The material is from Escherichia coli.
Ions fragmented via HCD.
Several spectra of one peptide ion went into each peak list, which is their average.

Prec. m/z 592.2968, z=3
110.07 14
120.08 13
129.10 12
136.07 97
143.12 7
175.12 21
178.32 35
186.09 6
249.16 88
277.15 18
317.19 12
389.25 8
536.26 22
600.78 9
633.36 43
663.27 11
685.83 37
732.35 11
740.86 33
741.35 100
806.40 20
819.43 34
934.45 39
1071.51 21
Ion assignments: 175.12 y(1), 389.25 y(3), 633.36 y(5), 317.19 y(5)++, 819.43 y(7), 934.45 y(8), 1071.51 y(9), 536.26 y(9)++, 600.78 y(10)++, 685.83 y(12)++, 806.40 y(14)++, 277.15 b(2), 740.86 y(13)-H2O++, 741.35 y(13)-NH3++, 249.16 a(2), 186.09 QG internal, 110.07 Imm-H, 120.08 Imm-F, 136.07 Imm-Y
Proposed peptide: YLQGIEHN(+0.98)GEPFTIR - 99%
Chemical formula: C80H119N21O25 | Theoretical neutral mass: 1773.8686 Da | Share of listed intensity explained: 89% | Protein match: Coupling protein TraD (traD, P09130) | Location: 353-367 | Species: Escherichia coli | Stretches of unproven order: G4-I5, G9-E10, P11-F12, T13-I14